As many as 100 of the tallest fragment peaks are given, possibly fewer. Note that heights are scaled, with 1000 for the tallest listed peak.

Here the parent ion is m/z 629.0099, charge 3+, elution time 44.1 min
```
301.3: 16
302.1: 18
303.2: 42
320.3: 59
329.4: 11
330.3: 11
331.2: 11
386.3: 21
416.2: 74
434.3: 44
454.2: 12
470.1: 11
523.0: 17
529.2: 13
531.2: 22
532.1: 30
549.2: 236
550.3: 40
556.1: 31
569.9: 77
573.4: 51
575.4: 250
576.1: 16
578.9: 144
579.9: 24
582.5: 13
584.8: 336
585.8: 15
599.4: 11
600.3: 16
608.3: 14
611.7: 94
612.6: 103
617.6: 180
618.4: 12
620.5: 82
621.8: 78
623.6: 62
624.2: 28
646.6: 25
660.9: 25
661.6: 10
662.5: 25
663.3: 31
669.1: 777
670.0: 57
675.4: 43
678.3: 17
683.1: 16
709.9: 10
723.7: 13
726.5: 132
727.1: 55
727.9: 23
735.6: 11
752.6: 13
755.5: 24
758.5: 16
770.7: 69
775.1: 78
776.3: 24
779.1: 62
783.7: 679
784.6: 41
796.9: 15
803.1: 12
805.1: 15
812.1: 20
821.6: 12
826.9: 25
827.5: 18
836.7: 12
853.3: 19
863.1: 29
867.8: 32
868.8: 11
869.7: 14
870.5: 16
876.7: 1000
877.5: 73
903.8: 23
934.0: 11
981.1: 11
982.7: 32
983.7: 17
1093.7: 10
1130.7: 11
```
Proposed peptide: GSALGKQLNLKLLDNWD 0.99
Modified residues: none | Explained intensity: 68% | Bond coverage: 10 of 16 | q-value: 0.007 | Protein match: Apolipoprotein A-I (APOA1, P02647) | Location: 59-75 | Taxon: Homo sapiens | Observed mass: 1884.008 Da | Cleavage: one end was not made by the enzyme | Residues whose order the peaks leave open: G1-L4, K6-L8, N9-L10
Annotated peaks: 876.7 = b16^2 | 669.1 = b13^2 | 783.7 = b15^2 | 584.8 = b16^3 | 575.4 = y15-H2O^3 or y15-NH3^3 | 549.2 = y4 | 578.9 = b16-H2O^3 | 726.5 = b14^2 | 612.6 = b12^2 | 416.2 = y3-H2O | 779.1 = y13^2 | 320.3 = y2 | 434.3 = y3 | 550.3 = y4 iso1 | 982.7 = b10 | 556.1 = b11^2 | 662.5 = y5 | 755.5 = b8 | 531.2 = y4-H2O | 386.3 = b5 | 983.7 = b10 iso1

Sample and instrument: This one is from Homo sapiens. Protein digestion was performed with Glu-C. Run on Orbitrap Fusion Lumos, fragmented with CID. Fragment masses are of low resolution, good to about 0.5 m/z.